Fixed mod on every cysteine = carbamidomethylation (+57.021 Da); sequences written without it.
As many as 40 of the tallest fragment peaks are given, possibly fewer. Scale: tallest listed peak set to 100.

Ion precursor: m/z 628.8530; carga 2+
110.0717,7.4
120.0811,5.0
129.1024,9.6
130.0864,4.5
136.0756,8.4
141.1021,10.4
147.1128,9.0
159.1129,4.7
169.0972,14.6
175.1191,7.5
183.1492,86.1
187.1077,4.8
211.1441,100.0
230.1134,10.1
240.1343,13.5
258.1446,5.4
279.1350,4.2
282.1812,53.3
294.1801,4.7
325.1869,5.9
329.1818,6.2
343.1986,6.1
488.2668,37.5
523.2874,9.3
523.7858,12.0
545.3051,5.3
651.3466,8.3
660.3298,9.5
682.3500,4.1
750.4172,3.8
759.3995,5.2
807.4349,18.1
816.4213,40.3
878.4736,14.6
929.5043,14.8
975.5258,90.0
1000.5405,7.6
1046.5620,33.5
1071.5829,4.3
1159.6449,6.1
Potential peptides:
  PLAPAGVQTQFK | 0.99
PTMs: none
Elemental formula: C58H93N15O16
Precursor mass error: -0.8 ppm
Matched intensity: 80%
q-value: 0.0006
Source protein: Ribosome maturation factor RimP (rimP, A0ABX6EJ25)
Residues whose order the peaks leave open: T9-Q10
Fragment ions:
110.0717,7.4 n/a
120.0811,5.0 immonium F
129.1024,9.6 y1-H2O
130.0864,4.5 y1-NH3
136.0756,8.4 n/a
141.1021,10.4 int AP-CO
147.1128,9.0 y1
159.1129,4.7 n/a
169.0972,14.6 int AP
175.1191,7.5 n/a
183.1492,86.1 a2
187.1077,4.8 n/a
211.1441,100.0 b2
230.1134,10.1 int QT
240.1343,13.5 int APA
258.1446,5.4 n/a
279.1350,4.2 n/a
282.1812,53.3 b3
294.1801,4.7 y2
325.1869,5.9 int PAGV
329.1818,6.2 int VQT
343.1986,6.1 n/a
488.2668,37.5 y9(2+)
523.2874,9.3 y4
523.7858,12.0 y10(2+)
545.3051,5.3 n/a
651.3466,8.3 y5
660.3298,9.5 n/a
682.3500,4.1 n/a
750.4172,3.8 y6
759.3995,5.2 n/a
807.4349,18.1 y7
816.4213,40.3 n/a
878.4736,14.6 y8
929.5043,14.8 n/a
975.5258,90.0 y9
1000.5405,7.6 n/a
1046.5620,33.5 y10
1071.5829,4.3 n/a
1159.6449,6.1 y11

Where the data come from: Sample origin: Methylocystis hydrogenophila. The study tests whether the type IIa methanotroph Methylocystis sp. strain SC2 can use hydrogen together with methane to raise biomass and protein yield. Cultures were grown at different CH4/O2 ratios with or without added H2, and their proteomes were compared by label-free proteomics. Sample conditions: strain: SC2; material: cells. Proteins were proteolysed with trypsin. Source instrument: Q Exactive.